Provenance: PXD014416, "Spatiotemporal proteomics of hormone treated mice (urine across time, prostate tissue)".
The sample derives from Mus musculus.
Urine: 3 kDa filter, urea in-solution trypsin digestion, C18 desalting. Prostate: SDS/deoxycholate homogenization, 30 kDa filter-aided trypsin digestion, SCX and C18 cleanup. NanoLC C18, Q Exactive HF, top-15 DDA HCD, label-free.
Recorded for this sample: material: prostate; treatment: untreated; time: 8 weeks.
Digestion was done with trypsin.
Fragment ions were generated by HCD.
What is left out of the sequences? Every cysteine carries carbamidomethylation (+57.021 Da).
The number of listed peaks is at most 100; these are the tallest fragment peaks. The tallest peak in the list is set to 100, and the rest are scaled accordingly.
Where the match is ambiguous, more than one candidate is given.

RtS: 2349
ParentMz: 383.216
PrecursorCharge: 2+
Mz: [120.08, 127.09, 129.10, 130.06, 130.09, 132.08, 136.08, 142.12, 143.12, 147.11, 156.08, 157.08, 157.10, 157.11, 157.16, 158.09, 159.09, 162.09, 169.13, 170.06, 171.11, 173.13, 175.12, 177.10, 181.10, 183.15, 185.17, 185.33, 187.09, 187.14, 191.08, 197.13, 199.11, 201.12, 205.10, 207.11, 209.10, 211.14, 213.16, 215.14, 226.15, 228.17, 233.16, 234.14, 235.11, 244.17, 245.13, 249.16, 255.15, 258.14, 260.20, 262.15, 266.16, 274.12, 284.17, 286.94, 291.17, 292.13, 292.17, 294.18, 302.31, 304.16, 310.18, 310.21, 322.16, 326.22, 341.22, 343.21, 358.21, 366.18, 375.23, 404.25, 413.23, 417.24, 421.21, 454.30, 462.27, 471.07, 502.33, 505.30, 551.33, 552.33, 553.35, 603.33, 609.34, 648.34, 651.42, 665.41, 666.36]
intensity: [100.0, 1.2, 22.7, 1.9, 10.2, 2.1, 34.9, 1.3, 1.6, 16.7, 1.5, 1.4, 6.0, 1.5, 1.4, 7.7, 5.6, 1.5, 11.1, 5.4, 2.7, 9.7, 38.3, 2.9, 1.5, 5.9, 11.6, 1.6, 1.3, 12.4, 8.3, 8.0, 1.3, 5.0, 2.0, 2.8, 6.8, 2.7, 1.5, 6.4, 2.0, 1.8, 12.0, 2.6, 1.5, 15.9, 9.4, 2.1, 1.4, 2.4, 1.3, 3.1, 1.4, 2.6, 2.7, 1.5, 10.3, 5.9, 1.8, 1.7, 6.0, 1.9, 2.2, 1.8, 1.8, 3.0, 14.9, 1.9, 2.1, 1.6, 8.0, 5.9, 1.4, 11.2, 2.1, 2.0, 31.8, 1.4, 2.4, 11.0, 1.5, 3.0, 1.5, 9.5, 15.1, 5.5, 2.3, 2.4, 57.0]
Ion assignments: 120.08 immonium F, 129.10 a2, 157.10 b2, 157.11 y1-H2O, 158.09 y1-NH3, 173.13 int SL-CO, 175.12 y1, 177.10 int GF-CO, 201.12 int SL, 205.10 int GF, 207.11 int FS-CO, 235.11 int FS, 245.13 y2-NH3, 262.15 y2, 274.12 int GFS-H2O, 292.13 int GFS, 358.21 y3-NH3, 375.23 y3, 462.27 y4, 609.34 y5, 648.34 y6-H2O, 666.36 y6
Best match: VGFSLSR (high)
Formula: C34H56N10O10
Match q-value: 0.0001
Precursor neutral mass: 764.417 Da
Residues whose order the peaks leave open: none